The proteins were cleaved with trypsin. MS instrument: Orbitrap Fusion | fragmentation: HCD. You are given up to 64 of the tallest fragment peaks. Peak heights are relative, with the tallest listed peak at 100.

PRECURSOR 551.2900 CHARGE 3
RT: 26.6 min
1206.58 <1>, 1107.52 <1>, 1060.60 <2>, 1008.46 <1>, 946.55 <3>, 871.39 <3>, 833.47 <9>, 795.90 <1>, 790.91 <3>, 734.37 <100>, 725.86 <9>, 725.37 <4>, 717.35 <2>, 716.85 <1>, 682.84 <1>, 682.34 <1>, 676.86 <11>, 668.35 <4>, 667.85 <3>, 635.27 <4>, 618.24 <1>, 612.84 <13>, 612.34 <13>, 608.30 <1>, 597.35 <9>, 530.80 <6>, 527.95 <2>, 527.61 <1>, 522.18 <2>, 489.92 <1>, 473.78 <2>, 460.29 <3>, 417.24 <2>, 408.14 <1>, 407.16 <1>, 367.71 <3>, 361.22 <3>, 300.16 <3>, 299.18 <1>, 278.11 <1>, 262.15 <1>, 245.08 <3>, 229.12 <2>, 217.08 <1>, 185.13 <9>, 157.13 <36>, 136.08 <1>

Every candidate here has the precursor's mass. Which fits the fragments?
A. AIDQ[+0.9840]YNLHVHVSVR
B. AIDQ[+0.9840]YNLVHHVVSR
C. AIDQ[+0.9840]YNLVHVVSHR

B, which is AIDQ[+0.9840]YNLVHHVVSR. Matches (b and y ions) = 16 for A, 18 for B and 15 for C.

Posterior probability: 98%
Interpreted peaks: 136.08 is Y immonium | 157.13 is a2 | 185.13 is b2 | 217.08 is internal DQ[+0.9840]-CO | 229.12 is internal ID | 245.08 is internal DQ[+0.9840] | 262.15 is y2 | 278.11 is internal YN | 299.18 is y5²⁺ | 300.16 is b3 | 361.22 is y3 | 367.71 is y6²⁺ | 407.16 is internal Q[+0.9840]YN | 408.14 is internal DQ[+0.9840]Y | 417.24 is y7²⁺ | 460.29 is y4 | 473.78 is y8²⁺ | 489.92 is y12³⁺ | 522.18 is internal DQ[+0.9840]YN | 527.61 is y13³⁺ | 527.95 is y13³⁺ iso1 | 530.80 is y9²⁺ | 597.35 is y5 | 612.34 is y10²⁺ | 612.84 is y10²⁺ iso1 | 667.85 is y11-H2O²⁺ | 668.35 is y11-NH3²⁺ | 676.86 is y11²⁺ | 725.37 is y12-H2O²⁺ | 725.86 is y12-NH3²⁺ | 734.37 is y12²⁺ | 790.91 is y13²⁺ | 833.47 is y7 | 946.55 is y8 | 1060.60 is y9